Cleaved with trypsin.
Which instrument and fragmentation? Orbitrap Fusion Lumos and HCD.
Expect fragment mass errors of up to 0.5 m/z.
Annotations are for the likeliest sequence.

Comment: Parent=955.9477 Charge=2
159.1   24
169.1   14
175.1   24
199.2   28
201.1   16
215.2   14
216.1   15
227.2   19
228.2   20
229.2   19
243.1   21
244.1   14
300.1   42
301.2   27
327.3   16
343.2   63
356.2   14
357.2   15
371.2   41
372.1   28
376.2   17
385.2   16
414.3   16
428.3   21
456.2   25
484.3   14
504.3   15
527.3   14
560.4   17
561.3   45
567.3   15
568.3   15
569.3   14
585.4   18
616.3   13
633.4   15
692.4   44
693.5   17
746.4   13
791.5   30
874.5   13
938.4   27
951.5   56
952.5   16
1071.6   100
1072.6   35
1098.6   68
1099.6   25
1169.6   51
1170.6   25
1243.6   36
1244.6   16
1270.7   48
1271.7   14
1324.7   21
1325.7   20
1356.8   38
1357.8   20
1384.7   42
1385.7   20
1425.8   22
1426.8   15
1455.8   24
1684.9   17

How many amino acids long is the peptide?
19 residues long.

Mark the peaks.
{"y1+ +R": 175.1, "y4+ +GSG": 376.2, "y6+ +GA": 504.3, "y7+ +G": 561.3, "y8+ +M": 692.4, "y9+ +V": 791.5, "y10+ +C(+57.02)": 951.5, "y11+ +F": 1098.6, "y12+ +A": 1169.6, "y12++": 585.4, "y13+ +T": 1270.7, "y14+ +N": 1384.7, "y17+ +DGQ": 1684.9, "b2+ +IL": 227.2, "b5+ +DGQ": 527.3, "y2-NH3+": 215.2, "a2+": 199.2, "y8+ isotope": 693.5, "y10+ isotope": 952.5, "y11+ isotope": 1099.6, "y12+ isotope": 1170.6, "y13+ isotope": 1271.7, "y14+ isotope": 1385.7}

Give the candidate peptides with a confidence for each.
  ILDGQNTAFC(+57.02)VMGGAGSGR, almost certain

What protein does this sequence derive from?
Kinesin-like protein, putative (Tb11.01.2530, Q383K3), residues 99 to 117.

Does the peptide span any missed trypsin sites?
No missed sites.

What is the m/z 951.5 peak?
The annotation at m/z 951.5 is y10+, which stands for the last 10 residues (CVMGGAGSGR), charge 1+.

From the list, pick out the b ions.
b2 and b5.